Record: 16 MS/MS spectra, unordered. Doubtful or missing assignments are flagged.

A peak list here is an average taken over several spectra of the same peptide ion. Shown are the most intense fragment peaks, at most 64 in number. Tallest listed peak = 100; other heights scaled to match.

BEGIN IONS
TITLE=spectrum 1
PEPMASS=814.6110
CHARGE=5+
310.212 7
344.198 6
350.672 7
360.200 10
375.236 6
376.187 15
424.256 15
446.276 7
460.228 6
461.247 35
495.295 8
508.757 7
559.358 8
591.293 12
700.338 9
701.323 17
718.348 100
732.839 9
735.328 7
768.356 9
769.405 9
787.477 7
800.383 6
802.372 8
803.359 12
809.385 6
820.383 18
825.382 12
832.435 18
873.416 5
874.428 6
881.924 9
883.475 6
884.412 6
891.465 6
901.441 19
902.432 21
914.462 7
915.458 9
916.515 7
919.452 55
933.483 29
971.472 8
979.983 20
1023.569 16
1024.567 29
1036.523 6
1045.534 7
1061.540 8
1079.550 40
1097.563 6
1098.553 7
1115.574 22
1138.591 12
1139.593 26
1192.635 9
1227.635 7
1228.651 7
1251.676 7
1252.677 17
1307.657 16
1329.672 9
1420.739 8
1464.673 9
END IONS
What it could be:
1. LATEFSGNVPVLNAGDGSNQHPTQTLLDLFTIQETQGR (probable, 90%)
Bond coverage: 11 of 37
Identified fragments:
y3 +QGR	360.200
y4 +T	461.247
y6 +QE	718.348
y9 +FTI	1079.550
y10 +L	1192.635
y11 +D	1307.657
y12 +L	1420.739
b8	820.383
b9 +V	919.452
b11 +PV	1115.574
b12 +L	1228.651
y6-H2O	700.338
y6-NH3	701.323
y6-H2O 2+	350.672
y8-H2O	914.462
y8-NH3	915.458
y9-H2O	1061.540
b8-H2O	802.372
b8-NH3	803.359
b9-H2O	901.441
b9-NH3	902.432
b11-H2O	1097.563
b11-NH3	1098.553
a9	891.465
internal PVL	310.212
internal DLF	376.187
internal PVLN	424.256
internal PVLNA	495.295

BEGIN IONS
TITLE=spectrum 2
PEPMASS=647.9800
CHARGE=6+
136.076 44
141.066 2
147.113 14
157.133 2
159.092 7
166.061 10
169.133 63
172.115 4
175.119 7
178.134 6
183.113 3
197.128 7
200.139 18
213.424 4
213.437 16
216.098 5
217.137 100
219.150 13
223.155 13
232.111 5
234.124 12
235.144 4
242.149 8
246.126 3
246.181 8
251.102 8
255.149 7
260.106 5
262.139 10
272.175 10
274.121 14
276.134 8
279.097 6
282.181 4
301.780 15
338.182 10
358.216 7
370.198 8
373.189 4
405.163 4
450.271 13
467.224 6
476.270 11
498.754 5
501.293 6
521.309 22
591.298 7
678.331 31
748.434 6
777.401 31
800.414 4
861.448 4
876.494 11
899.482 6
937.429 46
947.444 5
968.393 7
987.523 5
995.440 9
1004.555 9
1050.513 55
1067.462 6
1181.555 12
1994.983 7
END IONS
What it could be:
1. LHHIMLDIHHAC(cam)VEHGGEGEQTN(deam)YVQGANIAGFVK (probable, 90%)
Bond coverage: 9 of 34
Identified fragments:
y1 +K	147.113
y2 +V	246.181
y3 2+ +F	197.128
y4 +G	450.271
y5 +A	521.309
y7 +NI	748.434
y9 +GA	876.494
y10 +Q	1004.555
b4	501.293
y10-NH3	987.523
b3-H2O	370.198
a2	223.155
internal IAG	242.149
internal AGF	276.134
internal IML	358.216
imm(Y)	136.076

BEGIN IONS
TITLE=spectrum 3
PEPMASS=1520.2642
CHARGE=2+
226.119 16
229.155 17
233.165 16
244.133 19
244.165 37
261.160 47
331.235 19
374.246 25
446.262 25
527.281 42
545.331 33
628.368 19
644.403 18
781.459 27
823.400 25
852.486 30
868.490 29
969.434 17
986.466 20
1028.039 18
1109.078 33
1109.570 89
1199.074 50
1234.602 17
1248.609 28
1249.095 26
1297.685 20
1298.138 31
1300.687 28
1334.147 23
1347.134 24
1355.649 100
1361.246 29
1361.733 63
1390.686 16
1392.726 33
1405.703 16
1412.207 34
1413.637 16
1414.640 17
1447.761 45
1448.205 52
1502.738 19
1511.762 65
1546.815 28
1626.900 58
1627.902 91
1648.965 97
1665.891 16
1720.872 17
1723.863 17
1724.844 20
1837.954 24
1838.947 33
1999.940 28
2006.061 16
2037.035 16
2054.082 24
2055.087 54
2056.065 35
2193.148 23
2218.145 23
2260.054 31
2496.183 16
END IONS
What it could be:
1. LFIYGNDYPTNDGTGVRDFIHVVDLAK (probable, 90%)
Bond coverage: 10 of 26
Identified fragments:
y3 +LAK	331.235
y4 +D	446.262
y5 +V	545.331
y6 +V	644.403
y7 +H	781.459
y15	1626.900
y19	2054.082
y20 2+ +Y	1109.078
b2 +LF	261.160
b3 +I	374.246
b7	823.400
b8 +Y	986.466
b12	1413.637
y17-H2O	1837.954
y17-NH3	1838.947
y19-NH3	2037.035
b8-NH3	969.434
a2	233.165
parent-NH3 2+	1511.762
b12 isotope	1414.640
y15 isotope	1627.902
y19 isotope	2055.087
y19 2nd isotope	2056.065

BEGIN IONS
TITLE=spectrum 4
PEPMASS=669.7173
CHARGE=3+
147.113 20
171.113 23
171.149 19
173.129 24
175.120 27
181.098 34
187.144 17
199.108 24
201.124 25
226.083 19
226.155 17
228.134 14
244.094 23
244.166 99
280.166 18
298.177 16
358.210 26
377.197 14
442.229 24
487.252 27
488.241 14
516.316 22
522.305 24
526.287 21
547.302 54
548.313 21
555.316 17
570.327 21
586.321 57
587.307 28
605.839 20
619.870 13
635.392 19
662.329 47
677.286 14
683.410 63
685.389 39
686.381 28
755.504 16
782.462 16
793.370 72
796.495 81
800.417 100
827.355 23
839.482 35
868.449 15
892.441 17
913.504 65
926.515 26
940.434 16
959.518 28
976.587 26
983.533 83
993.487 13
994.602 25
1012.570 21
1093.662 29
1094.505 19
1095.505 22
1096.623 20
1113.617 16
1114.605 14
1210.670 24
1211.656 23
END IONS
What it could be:
1. LKDGVGLLPTVLDVVEN(deam)PK (confident, 99%)
Bond coverage: 11 of 18
Identified fragments:
y1 +K	147.113
y2 +P	244.166
y4 +EN(deam)	488.241
y5 +V	587.307
y6 +V	686.381
y10	1114.605
y11 +P	1211.656
b6	570.327
b7 +L	683.410
b8 +L	796.495
b10 +PT	994.602
b11 +V	1093.662
y2-H2O	226.155
b4-NH3 2+	199.108
b10-H2O	976.587
internal PTV-H2O	280.166
internal PTV	298.177
internal PTVLD	526.287

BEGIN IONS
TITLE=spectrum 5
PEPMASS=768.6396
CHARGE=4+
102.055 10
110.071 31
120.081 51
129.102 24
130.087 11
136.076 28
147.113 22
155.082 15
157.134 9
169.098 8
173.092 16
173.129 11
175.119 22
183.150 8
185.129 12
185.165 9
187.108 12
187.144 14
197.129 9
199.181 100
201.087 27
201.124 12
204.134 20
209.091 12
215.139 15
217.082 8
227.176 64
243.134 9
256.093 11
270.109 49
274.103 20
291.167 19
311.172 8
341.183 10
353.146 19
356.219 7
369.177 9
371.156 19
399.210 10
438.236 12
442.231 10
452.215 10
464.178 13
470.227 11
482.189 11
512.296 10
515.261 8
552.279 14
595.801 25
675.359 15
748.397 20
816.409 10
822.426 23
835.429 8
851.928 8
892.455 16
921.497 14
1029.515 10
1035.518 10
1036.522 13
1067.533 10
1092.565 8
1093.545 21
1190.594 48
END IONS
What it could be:
1. LLEPGDTVLGM(ox)NLAHGGHLTHGSPVNFSGK (probable, 90%)
Bond coverage: 13 of 29
Identified fragments:
y1 +K	147.113
y2 +G	204.134
y3 +S	291.167
y4 +F	438.236
y5 +N	552.279
y7 +PV	748.397
y8 +S	835.429
y9 +G	892.455
y10 +H	1029.515
y10 2+	515.261
y16 2+	816.409
y17 2+ +A	851.928
b2 +LL	227.176
b3 +E	356.219
y1-H2O	129.102
y1-NH3	130.087
y2-NH3	187.108
a2	199.181
internal PG	155.082
internal LA-CO	157.134
internal TV-CO	173.129
internal LA	185.129
internal LT-CO	187.144
internal PV	197.129
internal TV	201.124
internal LT	215.139
internal DT	217.082
internal LE	243.134
internal GDT-H2O	256.093
internal PGD	270.109
internal GDT	274.103
internal PVN	311.172
internal GSPV	341.183
internal PGDT	371.156
internal PGDTV	470.227
imm(E)	102.055
imm(H)	110.071
imm(F)	120.081

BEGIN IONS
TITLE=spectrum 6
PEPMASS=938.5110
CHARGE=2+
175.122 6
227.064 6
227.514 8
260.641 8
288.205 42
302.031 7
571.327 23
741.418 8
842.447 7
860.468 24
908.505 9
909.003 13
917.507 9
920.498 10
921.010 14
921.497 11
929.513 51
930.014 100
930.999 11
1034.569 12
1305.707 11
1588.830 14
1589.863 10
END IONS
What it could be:
1. KNLPRPNVDRDAPDIR (probable, 90%)
Bond coverage: 4 of 15
Identified fragments:
y1 +R	175.122
y2 +I	288.205
y5 +APD	571.327
y7 +RD	842.447
b9	1034.569
b11 +RD	1305.707
b14 +APD	1588.830
parent-H2O 2+	929.513
parent-NH3 2+	930.014

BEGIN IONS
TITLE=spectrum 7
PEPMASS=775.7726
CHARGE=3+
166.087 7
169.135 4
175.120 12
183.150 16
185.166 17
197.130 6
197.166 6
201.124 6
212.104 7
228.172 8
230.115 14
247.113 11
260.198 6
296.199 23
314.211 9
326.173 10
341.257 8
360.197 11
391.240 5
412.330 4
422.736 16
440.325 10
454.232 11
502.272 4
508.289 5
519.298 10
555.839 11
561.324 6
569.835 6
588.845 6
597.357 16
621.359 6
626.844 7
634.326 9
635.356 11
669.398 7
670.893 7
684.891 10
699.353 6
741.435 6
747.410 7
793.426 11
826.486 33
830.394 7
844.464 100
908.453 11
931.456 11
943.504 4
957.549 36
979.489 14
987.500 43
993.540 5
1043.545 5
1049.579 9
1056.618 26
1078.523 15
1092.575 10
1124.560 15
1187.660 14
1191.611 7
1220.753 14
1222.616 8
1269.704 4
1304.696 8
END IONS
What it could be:
1. KVLVNDKGGNLMVLPLDQMLK (confident, 99%)
Bond coverage: 13 of 20
Identified fragments:
y2 +LK	260.198
y3 +M	391.240
y4 +Q	519.298
y5 +D	634.326
y6 +L	747.410
y7 +P	844.464
y7 2+	422.736
y8 +L	957.549
y9 +V	1056.618
y10 +M	1187.660
y17 2+	943.504
y19 2+ +LV	1049.579
b2 +KV	228.172
b3 +L	341.257
b4 +V	440.325
b6 +ND	669.398
b11 2+	569.835
b12 +M	1269.704
b12 2+	635.356
b13 2+ +V	684.891
b14 2+ +L	741.435
y4-NH3	502.272
b11-NH3 2+	561.324
b12-NH3 2+	626.844
a4	412.330
internal PLD	326.173
internal PLDQ	454.232

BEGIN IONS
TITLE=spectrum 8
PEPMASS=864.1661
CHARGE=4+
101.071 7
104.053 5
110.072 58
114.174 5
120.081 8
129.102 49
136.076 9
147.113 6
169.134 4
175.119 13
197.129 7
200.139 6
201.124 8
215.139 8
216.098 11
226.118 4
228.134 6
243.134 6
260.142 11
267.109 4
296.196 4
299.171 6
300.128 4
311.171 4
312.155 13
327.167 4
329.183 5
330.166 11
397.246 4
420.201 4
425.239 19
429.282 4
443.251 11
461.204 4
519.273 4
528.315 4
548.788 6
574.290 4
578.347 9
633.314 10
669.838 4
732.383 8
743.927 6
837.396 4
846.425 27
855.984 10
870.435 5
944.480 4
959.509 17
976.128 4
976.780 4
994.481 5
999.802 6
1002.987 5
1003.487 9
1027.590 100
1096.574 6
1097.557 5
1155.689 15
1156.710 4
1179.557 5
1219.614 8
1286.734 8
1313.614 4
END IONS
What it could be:
1. KTN(deam)LAGLMDGYFHHEASIEGGQHLNVNVMNR (probable, 90%)
Bond coverage: 10 of 30
Identified fragments:
y1 +R	175.119
y3 +MN	420.201
y4 +V	519.273
y4 2+	260.142
y5 +N	633.314
y6 +V	732.383
y7 +N	846.425
y8 +L	959.509
y9 +H	1096.574
y9 2+	548.788
y12 2+ +GGQ	669.838
y18 2+	1002.987
y18-NH3 2+	994.481
b3-H2O	327.167
internal TN(deam)L-H2O	312.155
internal TN(deam)L	330.166
imm(Q)	101.071
imm(M)	104.053
imm(H)	110.072
imm(F)	120.081
imm(Y)	136.076
y18 2+ isotope	1003.487

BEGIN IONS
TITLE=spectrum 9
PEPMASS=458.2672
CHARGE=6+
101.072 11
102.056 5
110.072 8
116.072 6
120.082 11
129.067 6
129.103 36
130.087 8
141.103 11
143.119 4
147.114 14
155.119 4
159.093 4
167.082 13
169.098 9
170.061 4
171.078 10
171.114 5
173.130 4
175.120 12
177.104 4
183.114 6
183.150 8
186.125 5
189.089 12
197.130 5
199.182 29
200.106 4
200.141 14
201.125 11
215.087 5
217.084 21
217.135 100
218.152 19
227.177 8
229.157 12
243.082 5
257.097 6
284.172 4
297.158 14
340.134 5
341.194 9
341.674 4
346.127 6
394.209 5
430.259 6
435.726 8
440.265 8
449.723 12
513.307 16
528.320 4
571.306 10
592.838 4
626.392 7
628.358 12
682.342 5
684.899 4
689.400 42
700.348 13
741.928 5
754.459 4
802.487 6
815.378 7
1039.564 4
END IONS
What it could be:
1. KVVADIAGVPAQINIAEVRKPELDAK (probable, 90%)
Bond coverage: 10 of 25
Identified fragments:
y1 +K	147.114
y2 +A	218.152
y9 2+	528.320
y10 2+ +E	592.838
y11 2+ +A	628.358
y12 2+ +I	684.899
y13 2+ +N	741.928
b5	513.307
b6 +I	626.392
b8 +AG	754.459
y1-H2O	129.103
y1-NH3	130.087
y2-H2O	200.141
y2-NH3	201.125
b3-H2O 2+	155.119
imm(Q)	101.072
imm(E)	102.056

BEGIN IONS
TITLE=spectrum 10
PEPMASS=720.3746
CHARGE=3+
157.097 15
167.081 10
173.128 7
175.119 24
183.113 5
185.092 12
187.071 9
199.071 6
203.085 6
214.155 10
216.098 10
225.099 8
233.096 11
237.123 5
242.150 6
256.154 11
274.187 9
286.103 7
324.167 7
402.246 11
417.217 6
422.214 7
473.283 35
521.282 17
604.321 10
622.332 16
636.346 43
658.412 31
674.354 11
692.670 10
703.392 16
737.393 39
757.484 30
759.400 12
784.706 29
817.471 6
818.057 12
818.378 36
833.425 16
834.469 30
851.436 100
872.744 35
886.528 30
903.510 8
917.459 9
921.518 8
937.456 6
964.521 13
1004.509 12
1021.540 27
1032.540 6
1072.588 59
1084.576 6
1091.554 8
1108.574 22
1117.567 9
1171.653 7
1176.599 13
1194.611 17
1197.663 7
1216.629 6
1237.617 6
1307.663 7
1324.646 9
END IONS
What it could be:
1. LGHNVTVISESGIN(deam)TYAQVR (confident, 98%)
Bond coverage: 11 of 19
Identified fragments:
y1 +R	175.119
y2 +V	274.187
y3 +Q	402.246
y4 +A	473.283
y5 +Y	636.346
y6 +T	737.393
b4	422.214
b5 +V	521.282
b6 +T	622.332
b9 +VIS	921.518
b12 +ESG	1194.611
y9-H2O	1004.509
y10-H2O	1091.554
b6-H2O	604.321
b7-H2O	703.392
b9-H2O	903.510
b10-H2O	1032.540
b12-H2O	1176.599

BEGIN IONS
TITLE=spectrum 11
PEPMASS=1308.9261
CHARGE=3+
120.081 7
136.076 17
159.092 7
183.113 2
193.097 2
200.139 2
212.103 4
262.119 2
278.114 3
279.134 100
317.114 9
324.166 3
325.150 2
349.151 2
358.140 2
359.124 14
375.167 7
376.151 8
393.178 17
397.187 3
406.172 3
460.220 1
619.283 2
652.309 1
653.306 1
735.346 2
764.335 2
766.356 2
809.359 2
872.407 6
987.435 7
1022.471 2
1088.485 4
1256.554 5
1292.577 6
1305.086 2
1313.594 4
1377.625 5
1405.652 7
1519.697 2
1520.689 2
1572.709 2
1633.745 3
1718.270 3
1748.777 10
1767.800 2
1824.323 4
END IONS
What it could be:
1. LGWSQYHDTGFINNN(deam)GPTHENQLGAGAFGGYQVNPY (likely, 80%)
Identified fragments:
y2 +PY	279.134
y3 +N	393.178
b6	735.346
b7 +H	872.407
b8 +D	987.435
b9 +T	1088.485
b11 +GF	1292.577
b12 +I	1405.652
b13 +N	1519.697
b14 +N	1633.745
b15 +N(deam)	1748.777
b22 2+	1256.554
y3-H2O	375.167
y3-NH3	376.151
y17-NH3	1767.800
internal NP	212.103
internal FGG	262.119
internal GGY	278.114
internal GYQ	349.151
internal GGYQ	406.172
imm(F)	120.081
imm(Y)	136.076
imm(W)	159.092
b13 isotope	1520.689

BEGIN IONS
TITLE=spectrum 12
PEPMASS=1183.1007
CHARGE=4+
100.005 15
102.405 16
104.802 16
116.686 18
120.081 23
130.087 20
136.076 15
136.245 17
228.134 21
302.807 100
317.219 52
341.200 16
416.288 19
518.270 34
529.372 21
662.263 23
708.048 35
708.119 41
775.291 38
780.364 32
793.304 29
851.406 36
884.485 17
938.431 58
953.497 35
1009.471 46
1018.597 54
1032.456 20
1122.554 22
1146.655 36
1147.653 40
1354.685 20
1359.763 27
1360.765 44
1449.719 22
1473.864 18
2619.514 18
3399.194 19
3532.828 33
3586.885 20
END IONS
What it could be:
1. LDAQGRPIPLIAETGGMNAM(ox)IVDSSALTEQVVVDVLASAFDSAGQR (possible, 55%)
2. LDAQGRPIPLIAETGGM(ox)NAMIVDSSALTEQVVVDVLASAFDSAGQR (unlikely, 5%)
Too few site-determining ions to place the modification firmly.
Identified fragments, assuming the first:
y5	518.270
y7 +FD	780.364
y8 +A	851.406
y9 +S	938.431
y10 +A	1009.471
y11 +L	1122.554
b19 2+	953.497
imm(F)	120.081

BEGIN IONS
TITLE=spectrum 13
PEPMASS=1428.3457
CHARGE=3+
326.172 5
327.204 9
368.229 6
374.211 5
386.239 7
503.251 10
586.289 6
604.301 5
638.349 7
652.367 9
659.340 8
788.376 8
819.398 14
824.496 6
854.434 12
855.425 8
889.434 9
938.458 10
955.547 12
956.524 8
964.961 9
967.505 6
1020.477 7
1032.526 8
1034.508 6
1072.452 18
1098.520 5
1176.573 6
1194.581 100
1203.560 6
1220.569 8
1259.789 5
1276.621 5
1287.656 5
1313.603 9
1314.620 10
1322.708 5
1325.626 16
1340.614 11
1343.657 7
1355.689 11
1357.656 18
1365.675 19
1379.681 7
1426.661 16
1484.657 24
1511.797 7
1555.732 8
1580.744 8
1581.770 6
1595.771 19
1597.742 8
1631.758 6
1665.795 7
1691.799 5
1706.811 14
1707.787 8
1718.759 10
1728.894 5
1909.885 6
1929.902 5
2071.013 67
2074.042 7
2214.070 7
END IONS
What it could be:
1. KGVTPDIIMPTGN(deam)EETETGEKFEDNALPWDSIDAATYVK (possible, 40%)
2. KGVTPDIIMPTGNEETETGEKFEDN(deam)ALPWDSIDAATYVK (unlikely, 20%)
Too few site-determining ions to place the modification firmly.
Identified fragments, assuming the first:
y6	652.367
y9 +SID	967.505
y12 +PWD	1365.675
b4	386.239
b8	824.496
b9 +M	955.547
y21-NH3 2+	1176.573
b4-H2O	368.229

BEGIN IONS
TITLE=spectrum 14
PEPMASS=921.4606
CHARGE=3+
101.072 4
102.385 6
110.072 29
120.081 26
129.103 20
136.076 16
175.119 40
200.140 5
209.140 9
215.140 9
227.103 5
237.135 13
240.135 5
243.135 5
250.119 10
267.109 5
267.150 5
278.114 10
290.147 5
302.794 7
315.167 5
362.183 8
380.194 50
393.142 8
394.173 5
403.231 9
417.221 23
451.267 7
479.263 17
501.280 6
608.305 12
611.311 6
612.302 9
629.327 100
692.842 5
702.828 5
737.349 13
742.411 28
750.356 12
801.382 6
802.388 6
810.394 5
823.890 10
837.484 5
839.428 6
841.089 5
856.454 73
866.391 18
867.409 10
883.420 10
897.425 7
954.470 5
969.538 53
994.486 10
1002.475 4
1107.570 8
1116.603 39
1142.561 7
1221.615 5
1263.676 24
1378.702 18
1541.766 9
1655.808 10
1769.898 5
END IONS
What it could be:
1. LEHVEEEKINYDFFLNLPEIDR (confident, 99%)
Bond coverage: 19 of 21
Identified fragments:
y1 +R	175.119
y2 +D	290.147
y3 +I	403.231
y5 +PE	629.327
y5 2+	315.167
y6 +L	742.411
y7 +N	856.454
y8 +L	969.538
y9 +F	1116.603
y10 +F	1263.676
y11 +D	1378.702
y12 +Y	1541.766
y13 +N	1655.808
y18 2+	1142.561
b2 +LE	243.135
b3 +H	380.194
b4 +V	479.263
b4 2+	240.135
b5 +E	608.305
b6 +E	737.349
b7 +E	866.391
b8 +K	994.486
b9 +I	1107.570
b10 +N	1221.615
b10 2+	611.311
b11 2+ +Y	692.842
b12 2+ +D	750.356
b13 2+ +F	823.890
b14 2+ +F	897.425
y5-NH3	612.302
y7-NH3	839.428
b3-H2O	362.183
b16-NH3 2+	1002.475
a2	215.140
a4	451.267
internal HV-CO	209.140
internal PE	227.103
internal HV	237.135
internal NY-CO	250.119
internal EH	267.109
internal NY	278.114
internal NYD	393.142
imm(H)	110.072
imm(F)	120.081
imm(Y)	136.076
b7 isotope	867.409

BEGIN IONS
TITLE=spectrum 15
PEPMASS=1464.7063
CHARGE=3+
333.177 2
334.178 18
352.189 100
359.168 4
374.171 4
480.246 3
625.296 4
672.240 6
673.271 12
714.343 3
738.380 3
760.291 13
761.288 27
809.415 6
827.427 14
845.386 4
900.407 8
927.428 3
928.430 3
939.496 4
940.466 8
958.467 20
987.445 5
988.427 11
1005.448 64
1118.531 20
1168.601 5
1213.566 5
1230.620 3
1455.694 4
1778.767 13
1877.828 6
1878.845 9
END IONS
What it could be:
1. LGEGSGAALAMPIIEAAC(cam)AIYNNMGELAASN(deam)IVLPGNTTSDLNS (unlikely, 20%)
2. LGEGSGAALAMPIIEAAC(cam)AIYNN(deam)MGELAASNIVLPGNTTSDLNS (unlikely, 20%)
3. LGEGSGAALAMPIIEAAC(cam)AIYN(deam)NMGELAASNIVLPGNTTSDLNS (unlikely, 20%)
Too few site-determining ions to place the modification firmly.
Identified fragments, assuming the first:
y3 +LNS	333.177
y10	1005.448
y11 +L	1118.531
b10	827.427
b11 +M	958.467
b13 +PI	1168.601
y10-H2O	987.445
y10-NH3	988.427
b8-H2O	625.296
b9-H2O	738.380
b10-H2O	809.415
b11-H2O	940.466
internal GNTT	374.171

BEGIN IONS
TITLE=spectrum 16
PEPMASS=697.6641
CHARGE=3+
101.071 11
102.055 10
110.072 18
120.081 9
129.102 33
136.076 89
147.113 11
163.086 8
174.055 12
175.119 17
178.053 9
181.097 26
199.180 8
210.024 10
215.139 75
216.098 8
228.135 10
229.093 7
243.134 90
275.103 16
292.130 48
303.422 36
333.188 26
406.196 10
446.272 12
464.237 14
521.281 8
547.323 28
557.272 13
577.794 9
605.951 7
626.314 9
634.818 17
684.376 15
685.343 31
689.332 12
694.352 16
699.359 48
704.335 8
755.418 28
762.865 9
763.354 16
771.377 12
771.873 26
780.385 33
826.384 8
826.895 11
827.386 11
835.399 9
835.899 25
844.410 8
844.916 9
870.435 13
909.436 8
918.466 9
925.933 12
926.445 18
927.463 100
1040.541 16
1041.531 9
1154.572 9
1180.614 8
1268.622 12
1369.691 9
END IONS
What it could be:
1. LEYQWTN(deam)N(deam)IGDAHTIGTR (probable, 95%)
Bond coverage: 11 of 17
Identified fragments:
y1 +R	175.119
y3 +GT	333.188
y4 +I	446.272
y5 +T	547.323
y6 +H	684.376
y7 +A	755.418
y8 +D	870.435
y9 +G	927.463
y9 2+	464.237
y10 +I	1040.541
b2 +LE	243.134
b3 +Y	406.196
a2	215.139
internal YQ	292.130
imm(Q)	101.071
imm(E)	102.055
imm(H)	110.072
imm(Y)	136.076
y10 isotope	1041.531

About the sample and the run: Material from Escherichia coli was analysed. Dissociation method: HCD.